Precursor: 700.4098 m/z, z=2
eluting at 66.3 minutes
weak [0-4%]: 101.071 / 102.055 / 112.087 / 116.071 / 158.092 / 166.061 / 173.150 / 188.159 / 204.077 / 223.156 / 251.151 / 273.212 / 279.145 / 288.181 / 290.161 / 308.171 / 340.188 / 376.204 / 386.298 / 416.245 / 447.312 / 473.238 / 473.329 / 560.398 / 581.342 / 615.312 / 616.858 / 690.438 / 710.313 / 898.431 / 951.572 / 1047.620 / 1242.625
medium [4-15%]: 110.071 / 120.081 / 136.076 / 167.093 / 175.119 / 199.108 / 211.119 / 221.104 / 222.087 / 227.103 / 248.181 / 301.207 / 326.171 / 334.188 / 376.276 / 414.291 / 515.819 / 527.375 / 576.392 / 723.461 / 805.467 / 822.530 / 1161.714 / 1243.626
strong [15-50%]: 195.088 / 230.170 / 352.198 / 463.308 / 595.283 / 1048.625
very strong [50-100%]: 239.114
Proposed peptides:
#1 THLPEVFLSK(tmt) - 0.99
Modified residues: a TMT 6/10/11-plex tag on K10; Backbone bonds with an ion: 8 of 9; Protein match: Vitamin D-binding protein (GC, A0A8P0TJY2); Protein positions: 371-380; Precursor neutral mass: 1398.805 Da
Ion assignments: 102.055 [imm. E], 110.071 [imm. H], 120.081 [imm. F], 199.108 [int PE-CO], 211.119 [a2], 221.104 [b2-H2O], 223.156 [int HL-CO], 227.103 [int PE], 230.170 [whole tag], 239.114 [b2], 251.151 [int HL], 326.171 [int PEV], 334.188 [b3-H2O], 340.188 [int LPE], 352.198 [b3], 376.276 [y1], 463.308 [y2], 473.238 [int PEVF], 576.392 [y3], 723.461 [y4], 822.530 [y5], 951.572 [y6], 1048.625 [y7], 1161.714 [y8]

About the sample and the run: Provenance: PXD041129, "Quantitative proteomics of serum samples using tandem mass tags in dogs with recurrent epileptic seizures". Biological source: Canis lupus. Conditions of this sample: material: serum. Enzyme: trypsin. Data acquired on Q Exactive.